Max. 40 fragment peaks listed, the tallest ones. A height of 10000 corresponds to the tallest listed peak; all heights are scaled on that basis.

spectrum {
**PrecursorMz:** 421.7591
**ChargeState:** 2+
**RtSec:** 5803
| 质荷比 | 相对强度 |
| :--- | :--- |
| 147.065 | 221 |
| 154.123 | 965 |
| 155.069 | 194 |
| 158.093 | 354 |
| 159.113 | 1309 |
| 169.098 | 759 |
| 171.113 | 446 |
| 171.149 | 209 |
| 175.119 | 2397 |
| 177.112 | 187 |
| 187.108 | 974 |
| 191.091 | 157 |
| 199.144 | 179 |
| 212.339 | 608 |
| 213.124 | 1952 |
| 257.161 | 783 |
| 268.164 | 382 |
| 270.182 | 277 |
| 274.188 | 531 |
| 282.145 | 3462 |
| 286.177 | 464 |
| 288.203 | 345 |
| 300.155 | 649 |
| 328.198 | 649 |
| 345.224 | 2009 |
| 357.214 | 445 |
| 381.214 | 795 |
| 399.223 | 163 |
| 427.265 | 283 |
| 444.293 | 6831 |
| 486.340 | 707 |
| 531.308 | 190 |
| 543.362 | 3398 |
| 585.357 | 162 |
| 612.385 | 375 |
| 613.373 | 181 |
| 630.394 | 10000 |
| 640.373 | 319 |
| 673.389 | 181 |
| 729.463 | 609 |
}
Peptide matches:
* [Acetyl]-AVSVVAVR, probability 99%
PTMs: acetylation on the N-terminus
Chemical formula: C37H67N11O11
Share of listed intensity explained: 91%
Neutral mass: 841.504 Da
Order not fixed by the main ion series: none
Annotation: y1 at 175.119, y2 at 274.188, y3 at 345.224, y4 at 444.293, y5 at 543.362, y6 at 630.394, y7 at 729.463, b2 at 213.124, b3 at 300.155, b4 at 399.223, y1-17 at 158.093, y2-17 at 257.161, y3-17 at 328.198, y4-17 at 427.265, y6-18 at 612.385, y6-17 at 613.373, b3-18 at 282.145, b4-18 at 381.214, internal-VS-28 at 159.113, internal-VS-18 at 169.098, internal-VA at 171.113, internal-VV-28 at 171.149, internal-VS at 187.108, internal-VV at 199.144, internal-VSV-18 at 268.164, internal-VVA at 270.182, internal-VSV at 286.177, internal-SVVA at 357.214

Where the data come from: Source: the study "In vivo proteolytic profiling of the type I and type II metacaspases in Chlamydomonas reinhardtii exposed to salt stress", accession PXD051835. Sample origin: Chlamydomonas reinhardtii. Protease: trypsin. Run on Q Exactive HF, fragmented with HCD.